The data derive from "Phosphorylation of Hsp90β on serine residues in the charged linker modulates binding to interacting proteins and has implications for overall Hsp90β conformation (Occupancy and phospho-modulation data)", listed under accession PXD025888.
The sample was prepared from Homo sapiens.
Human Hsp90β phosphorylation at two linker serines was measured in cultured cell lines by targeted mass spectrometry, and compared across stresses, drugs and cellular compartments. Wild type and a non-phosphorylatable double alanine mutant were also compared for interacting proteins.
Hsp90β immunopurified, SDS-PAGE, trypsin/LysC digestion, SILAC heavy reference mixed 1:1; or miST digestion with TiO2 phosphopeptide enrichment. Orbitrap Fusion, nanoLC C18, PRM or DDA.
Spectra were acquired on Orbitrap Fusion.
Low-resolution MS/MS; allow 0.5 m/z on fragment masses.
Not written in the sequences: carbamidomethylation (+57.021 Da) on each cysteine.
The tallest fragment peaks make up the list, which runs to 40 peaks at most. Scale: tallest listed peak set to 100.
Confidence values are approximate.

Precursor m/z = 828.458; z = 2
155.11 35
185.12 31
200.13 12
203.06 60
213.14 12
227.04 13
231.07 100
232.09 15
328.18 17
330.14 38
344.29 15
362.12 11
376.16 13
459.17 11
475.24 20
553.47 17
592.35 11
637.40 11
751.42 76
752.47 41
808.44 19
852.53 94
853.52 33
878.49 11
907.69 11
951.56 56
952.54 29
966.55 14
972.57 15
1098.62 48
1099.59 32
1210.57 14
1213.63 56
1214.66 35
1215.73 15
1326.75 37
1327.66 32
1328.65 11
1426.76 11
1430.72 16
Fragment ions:
- 185.12: y(1)
- 553.47: y(5)
- 751.42: y(7)
- 376.16: y(7)(2+)
- 852.53: y(8)
- 951.56: y(9)
- 1098.62: y(10)
- 1213.63: y(11)
- 1326.75: y(12)
- 231.07: b(2)
- 330.14: b(3)
- 637.40: y(6)-NH3
- 213.14: b(2)-H2O
- 203.06: a(2)
- 752.47: y(7) 13C
- 853.52: y(8) 13C
- 952.54: y(9) 13C
- 1099.59: y(10) 13C
- 1214.66: y(11) 13C
- 1327.66: y(12) 13C
Proposed sequence: VMVLDFVTPTPLGTR(+10.01), confident
Modifications: a heavy SILAC label on R15
Chemical formula: C69[13C]6H124N14[15N]4O21S
Explained intensity: 74%
Precursor neutral mass: 1654.901 Da
Order not fixed by the main ion series: V1-M2, P9-T10, P11-T14